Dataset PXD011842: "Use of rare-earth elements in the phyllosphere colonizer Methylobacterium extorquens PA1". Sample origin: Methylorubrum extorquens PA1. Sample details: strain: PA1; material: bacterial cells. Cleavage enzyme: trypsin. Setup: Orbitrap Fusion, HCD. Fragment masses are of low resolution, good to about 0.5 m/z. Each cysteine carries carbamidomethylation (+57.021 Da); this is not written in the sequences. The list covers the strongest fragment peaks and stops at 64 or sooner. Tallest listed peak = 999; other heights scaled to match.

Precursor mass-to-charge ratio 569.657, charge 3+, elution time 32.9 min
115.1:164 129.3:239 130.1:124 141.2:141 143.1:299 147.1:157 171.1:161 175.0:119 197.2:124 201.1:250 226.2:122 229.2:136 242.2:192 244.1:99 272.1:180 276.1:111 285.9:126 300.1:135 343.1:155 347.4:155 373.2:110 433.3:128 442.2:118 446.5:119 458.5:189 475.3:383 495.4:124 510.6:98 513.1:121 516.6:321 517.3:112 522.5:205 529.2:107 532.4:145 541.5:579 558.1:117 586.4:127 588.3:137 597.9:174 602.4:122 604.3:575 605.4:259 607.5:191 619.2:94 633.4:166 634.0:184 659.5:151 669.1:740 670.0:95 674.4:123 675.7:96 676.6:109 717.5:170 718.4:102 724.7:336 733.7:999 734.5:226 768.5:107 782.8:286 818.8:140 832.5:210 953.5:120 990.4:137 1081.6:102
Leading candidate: AAVEAALGAGKHVVTANK [near certain]
Modifications: none
Bonds covered: 12 of 17
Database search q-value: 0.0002
Assigned peaks:
a2: 115.1
b2: 143.1
y1: 147.1
b3: 242.2
y2-NH3: 244.1
y4: 433.3
b5: 442.2
y14+++: 446.5
y10++ or b6: 513.1
y16+++: 522.5
y5: 532.4
y11++: 541.5
b13++: 588.3
y12++: 597.9
y13++: 633.4
y14++: 669.1
y15++: 733.7
y7: 768.5
y16++: 782.8
y17++: 818.8
y9: 953.5
y11: 1081.6